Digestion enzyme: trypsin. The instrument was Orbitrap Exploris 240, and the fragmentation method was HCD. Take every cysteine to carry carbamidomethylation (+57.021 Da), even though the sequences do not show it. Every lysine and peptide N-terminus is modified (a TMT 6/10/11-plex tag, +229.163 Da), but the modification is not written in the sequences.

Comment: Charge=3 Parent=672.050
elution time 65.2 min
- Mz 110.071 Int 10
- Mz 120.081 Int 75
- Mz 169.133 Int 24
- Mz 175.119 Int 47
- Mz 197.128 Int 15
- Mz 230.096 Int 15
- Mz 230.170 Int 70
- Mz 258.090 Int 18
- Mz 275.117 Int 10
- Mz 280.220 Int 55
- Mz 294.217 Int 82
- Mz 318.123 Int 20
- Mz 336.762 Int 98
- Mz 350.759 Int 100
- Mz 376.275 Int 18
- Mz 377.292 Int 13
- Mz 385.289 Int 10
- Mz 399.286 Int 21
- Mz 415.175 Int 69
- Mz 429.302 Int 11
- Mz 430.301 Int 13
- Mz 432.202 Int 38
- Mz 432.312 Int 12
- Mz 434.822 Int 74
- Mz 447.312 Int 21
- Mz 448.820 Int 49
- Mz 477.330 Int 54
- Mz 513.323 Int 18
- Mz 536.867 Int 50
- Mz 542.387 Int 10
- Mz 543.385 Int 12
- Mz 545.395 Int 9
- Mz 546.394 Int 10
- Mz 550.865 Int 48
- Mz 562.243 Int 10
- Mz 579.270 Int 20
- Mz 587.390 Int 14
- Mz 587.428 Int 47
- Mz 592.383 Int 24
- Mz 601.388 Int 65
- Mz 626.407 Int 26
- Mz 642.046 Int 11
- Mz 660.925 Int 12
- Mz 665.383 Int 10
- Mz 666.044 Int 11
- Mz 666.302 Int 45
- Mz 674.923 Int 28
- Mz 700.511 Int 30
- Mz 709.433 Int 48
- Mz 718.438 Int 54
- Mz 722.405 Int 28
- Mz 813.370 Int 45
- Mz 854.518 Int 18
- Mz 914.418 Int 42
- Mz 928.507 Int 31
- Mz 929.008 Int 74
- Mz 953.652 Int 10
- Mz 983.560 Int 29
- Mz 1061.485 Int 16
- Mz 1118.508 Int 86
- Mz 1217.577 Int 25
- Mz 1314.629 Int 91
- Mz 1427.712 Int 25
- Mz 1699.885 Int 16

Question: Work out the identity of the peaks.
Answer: 175.119 (y1 +R) | 432.202 (y3 +PC) | 579.270 (y4 +F) | 666.302 (y5 +S) | 813.370 (y6 +F) | 914.418 (y7 +T) | 1061.485 (y8 +F) | 1118.508 (y9 +G) | 1217.577 (y10 +V) | 1314.629 (y11 +P) | 1427.712 (y12 +L) | 587.428 (b1 +K) | 294.217 (b1 2+) | 700.511 (b2 +L) | 350.759 (b2 2+) | 399.286 (b3 2+ +P) | 448.820 (b4 2+ +V) | 953.652 (b5 +G) | 477.330 (b5 2+) | 550.865 (b6 2+ +F) | 601.388 (b7 2+ +T) | 674.923 (b8 2+ +F) | 718.438 (b9 2+ +S) | 318.123 (y2-NH3) | 415.175 (y3-NH3) | 562.243 (y4-NH3) | 592.383 (b7-H2O 2+) | 709.433 (b9-H2O 2+) | 666.044 (precursor-H2O 3+) | 169.133 (int(PV-CO)) | 197.128 (int(PV)) | 230.096 (int(PC-CO)) | 258.090 (int(PC)) | 120.081 (imm(F)) | 230.170 (tag ion)

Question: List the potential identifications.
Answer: KLPVGFTFSFPCR
Est. probability: 0.99
Next best: none found

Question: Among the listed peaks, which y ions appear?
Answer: y1, y3, y4, y5, y6, y7, y8, y9, y10, y11 and y12.

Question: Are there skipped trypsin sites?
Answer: 1, on the C-terminal side of K1.

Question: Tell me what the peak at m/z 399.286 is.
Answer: m/z: 399.286 | Ion: b3 2+ | Description: the first 3 residues (KLP), charge 2+